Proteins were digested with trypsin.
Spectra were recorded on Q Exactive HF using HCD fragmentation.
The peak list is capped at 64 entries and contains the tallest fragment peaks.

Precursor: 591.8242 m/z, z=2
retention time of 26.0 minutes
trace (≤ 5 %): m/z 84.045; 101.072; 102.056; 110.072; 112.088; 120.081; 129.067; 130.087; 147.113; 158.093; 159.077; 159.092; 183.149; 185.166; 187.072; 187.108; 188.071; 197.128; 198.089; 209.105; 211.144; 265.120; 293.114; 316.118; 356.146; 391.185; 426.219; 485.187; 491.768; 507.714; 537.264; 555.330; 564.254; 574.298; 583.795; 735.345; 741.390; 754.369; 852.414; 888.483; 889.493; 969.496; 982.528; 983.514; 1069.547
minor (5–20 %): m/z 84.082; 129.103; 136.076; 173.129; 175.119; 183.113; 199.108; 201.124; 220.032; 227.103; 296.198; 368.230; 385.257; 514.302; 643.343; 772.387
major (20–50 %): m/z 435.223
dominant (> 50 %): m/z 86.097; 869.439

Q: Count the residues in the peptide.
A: Residues: 10.

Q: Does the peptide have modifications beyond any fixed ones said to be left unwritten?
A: No modification to report.

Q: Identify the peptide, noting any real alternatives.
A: ISIPEEEPLR
Confidence: confident

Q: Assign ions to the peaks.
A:
86.097  imm(L/I)
869.439  y7
435.223  y7++
643.343  y5
201.124  b2
772.387  y6
385.257  y3
175.119  y1
173.129  a2
227.103  internal PE
514.302  y4
199.108  internal PE-CO
183.113  b2-H2O
296.198  b3-H2O
368.230  y3-NH3
1069.547  y9
485.187  internal PEEE
102.056  imm(E)
982.528  y8
356.146  internal PEE
84.045  imm(E-H2O)
852.414  y7-NH3
158.093  y1-NH3
426.219  y7-H2O++
211.144  internal IP
183.149  internal IP-CO
112.088  imm(R-NH3)
491.768  y8++
754.369  y6-H2O